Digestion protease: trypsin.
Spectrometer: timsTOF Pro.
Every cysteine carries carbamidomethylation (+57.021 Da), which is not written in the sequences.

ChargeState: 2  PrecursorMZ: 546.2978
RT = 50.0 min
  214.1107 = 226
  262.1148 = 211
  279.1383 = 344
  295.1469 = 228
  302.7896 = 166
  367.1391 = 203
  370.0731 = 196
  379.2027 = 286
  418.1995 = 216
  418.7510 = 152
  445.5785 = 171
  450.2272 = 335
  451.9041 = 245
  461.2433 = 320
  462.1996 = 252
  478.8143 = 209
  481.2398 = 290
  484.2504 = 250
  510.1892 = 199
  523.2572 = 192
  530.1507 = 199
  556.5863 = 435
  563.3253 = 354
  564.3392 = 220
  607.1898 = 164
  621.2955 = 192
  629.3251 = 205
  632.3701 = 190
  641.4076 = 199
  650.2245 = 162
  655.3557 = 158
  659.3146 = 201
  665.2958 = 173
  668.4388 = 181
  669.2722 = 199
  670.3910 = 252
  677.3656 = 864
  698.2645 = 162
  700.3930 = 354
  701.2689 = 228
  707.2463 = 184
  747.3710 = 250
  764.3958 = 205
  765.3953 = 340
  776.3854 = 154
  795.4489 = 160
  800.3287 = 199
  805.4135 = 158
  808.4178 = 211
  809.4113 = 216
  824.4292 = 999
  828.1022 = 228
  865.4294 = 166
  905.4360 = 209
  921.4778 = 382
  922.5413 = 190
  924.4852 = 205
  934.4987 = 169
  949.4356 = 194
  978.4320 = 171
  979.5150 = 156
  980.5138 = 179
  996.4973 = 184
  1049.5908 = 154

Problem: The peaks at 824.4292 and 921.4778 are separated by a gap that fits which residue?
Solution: Measured gap 97.0486 versus residue mass 97.0528: a match to proline (P).

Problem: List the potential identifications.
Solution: LGPFNQIFR
Conf.: 0.98

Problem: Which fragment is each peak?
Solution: y(6) 824.43 | y(5) 677.37 | y(7) 921.48 | y(4) 563.33 | y(7)^2+ 461.24 | y(8)-NH3^2+ 481.24 | internal PFNQIF 747.37